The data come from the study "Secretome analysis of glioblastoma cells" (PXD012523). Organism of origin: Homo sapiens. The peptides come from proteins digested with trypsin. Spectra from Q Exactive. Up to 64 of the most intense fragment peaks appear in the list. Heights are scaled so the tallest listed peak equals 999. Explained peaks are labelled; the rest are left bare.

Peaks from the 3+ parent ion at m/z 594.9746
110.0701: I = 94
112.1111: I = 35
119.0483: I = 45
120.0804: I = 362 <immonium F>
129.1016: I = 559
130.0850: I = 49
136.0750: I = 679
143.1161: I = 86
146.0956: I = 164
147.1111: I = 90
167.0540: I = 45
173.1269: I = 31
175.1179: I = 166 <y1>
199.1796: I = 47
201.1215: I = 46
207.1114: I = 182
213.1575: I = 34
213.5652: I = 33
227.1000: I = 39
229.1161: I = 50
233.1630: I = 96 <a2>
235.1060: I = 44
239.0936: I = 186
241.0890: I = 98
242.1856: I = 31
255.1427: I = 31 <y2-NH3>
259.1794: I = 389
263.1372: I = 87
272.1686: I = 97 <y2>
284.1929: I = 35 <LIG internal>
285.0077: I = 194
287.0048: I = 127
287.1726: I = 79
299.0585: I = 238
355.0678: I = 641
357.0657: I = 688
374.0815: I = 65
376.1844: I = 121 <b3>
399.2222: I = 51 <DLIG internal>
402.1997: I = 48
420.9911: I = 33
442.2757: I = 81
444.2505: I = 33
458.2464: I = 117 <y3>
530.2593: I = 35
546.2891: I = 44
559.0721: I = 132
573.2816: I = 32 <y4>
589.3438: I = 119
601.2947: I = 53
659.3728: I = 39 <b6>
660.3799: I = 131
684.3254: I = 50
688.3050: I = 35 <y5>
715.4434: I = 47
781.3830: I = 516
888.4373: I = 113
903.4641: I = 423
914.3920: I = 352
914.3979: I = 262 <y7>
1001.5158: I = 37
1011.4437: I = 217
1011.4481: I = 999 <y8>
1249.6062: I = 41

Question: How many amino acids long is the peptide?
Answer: The peptide has 15 residues.

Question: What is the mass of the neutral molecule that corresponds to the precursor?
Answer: 1781.902 Da; that is (m/z − 1.00728) times 3.

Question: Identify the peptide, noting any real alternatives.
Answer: IFDLIGLPPEDDWPR (98%)

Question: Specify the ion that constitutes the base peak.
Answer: Ion y8 is the peak at m/z 1011.4481: the last 8 residues (PPEDDWPR), charge 1+.

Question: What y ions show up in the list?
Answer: y1, y2, y3, y4, y5, y7 and y8.